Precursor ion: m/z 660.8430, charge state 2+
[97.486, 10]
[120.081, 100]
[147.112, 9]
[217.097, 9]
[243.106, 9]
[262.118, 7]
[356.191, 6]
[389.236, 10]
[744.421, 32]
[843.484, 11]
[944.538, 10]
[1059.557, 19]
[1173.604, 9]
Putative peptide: FNDTVNQLLEK
Match confidence: firm, 99%
Modifications: none | Calculated mass: 1319.6721 Da | Precursor mass error: -0.5 ppm | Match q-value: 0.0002 | Protein: ADP-ribosylation factor-binding protein GGA2 (GGA2, P38817) | Location: 305-315 | Taxon: Saccharomyces cerevisiae
Assigned peaks: F immonium at 120.081 | y1 at 147.112 | internal NQ at 243.106 | b2 at 262.118 | internal NQL at 356.191 | y3 at 389.236 | y6 at 744.421 | y7 at 843.484 | y8 at 944.538 | y9 at 1059.557 | y10 at 1173.604

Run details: Species sampled: Saccharomyces cerevisiae. Digestion protease: trypsin. Acquisition was done on Q Exactive.